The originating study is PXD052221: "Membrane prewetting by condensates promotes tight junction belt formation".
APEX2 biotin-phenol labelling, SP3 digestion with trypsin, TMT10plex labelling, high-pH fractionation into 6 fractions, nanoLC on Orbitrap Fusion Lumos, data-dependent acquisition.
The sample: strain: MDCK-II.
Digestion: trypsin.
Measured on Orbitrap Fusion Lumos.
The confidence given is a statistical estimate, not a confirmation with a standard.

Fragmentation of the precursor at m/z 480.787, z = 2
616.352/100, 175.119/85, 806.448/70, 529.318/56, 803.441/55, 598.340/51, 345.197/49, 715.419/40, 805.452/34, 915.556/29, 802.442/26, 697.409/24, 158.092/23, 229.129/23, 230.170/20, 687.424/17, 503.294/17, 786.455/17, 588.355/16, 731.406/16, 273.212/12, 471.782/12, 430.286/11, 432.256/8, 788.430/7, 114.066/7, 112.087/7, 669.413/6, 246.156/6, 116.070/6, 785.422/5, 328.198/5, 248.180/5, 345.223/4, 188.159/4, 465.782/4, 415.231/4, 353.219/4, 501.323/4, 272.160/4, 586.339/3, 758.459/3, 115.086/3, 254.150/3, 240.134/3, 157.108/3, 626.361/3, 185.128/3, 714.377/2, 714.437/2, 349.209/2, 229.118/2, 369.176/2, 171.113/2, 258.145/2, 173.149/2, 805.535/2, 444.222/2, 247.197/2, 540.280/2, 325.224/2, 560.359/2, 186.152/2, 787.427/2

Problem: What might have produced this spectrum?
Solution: (+229.16)-DLASVAR (secure, 98%)

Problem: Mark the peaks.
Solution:
mz,ion
112.087,imm R-NH3
157.108,y1-H2O
158.092,y1-NH3
171.113,internal VA
175.119,y1
185.128,internal LA
229.129,y2-NH3
230.170,intact tag
240.134,internal ASV-H2O
246.156,y2
254.150,internal LAS-H2O
258.145,internal ASV
272.160,internal LAS
328.198,y3-NH3
345.197,b1
345.223,y3
415.231,y4-NH3
430.286,a2
432.256,y4
471.782,precursor-H2O²⁺
501.323,a3
503.294,y5
529.318,b3
588.355,a4
598.340,b4-H2O
616.352,b4
687.424,a5
697.409,b5-H2O
715.419,b5
758.459,a6
786.455,b6

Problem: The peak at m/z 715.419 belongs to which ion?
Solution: The signal at m/z 715.419 corresponds to b5, namely the first 5 residues (DLASV), charge 1+.

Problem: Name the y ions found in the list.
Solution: y1, y2, y3, y4 and y5.

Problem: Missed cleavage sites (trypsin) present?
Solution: Zero missed sites.